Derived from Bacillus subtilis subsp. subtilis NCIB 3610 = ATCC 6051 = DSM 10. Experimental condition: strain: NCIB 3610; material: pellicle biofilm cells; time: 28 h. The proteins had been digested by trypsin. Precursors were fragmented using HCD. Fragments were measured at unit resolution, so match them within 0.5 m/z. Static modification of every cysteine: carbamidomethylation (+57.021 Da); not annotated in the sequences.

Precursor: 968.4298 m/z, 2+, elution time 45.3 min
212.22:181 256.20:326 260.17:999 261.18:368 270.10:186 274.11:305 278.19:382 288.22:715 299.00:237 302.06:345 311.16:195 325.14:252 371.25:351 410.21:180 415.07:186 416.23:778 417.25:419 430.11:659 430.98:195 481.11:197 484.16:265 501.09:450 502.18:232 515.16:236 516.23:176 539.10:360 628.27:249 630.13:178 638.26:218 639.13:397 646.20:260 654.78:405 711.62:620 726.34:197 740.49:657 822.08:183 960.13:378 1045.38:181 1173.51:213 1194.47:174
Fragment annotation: y2-H2O 260.17; a2 274.11; y2 278.19; b2 302.06; b3 430.11; b3 iso1 430.98; b4-NH3 484.16; b4 501.09; y10 1173.51
ID: DWQAVYEYTSDSNVMK (0.90)
Chemical formula: C85H122N20O30S | Error: +4.9 ppm | Intensity explained: 28% | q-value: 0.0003 | Species: Bacillus subtilis | Measured neutral mass: 1934.845 Da | Residues whose order the peaks leave open: D1-W2, V5-Y6, E7-V14, M15-K16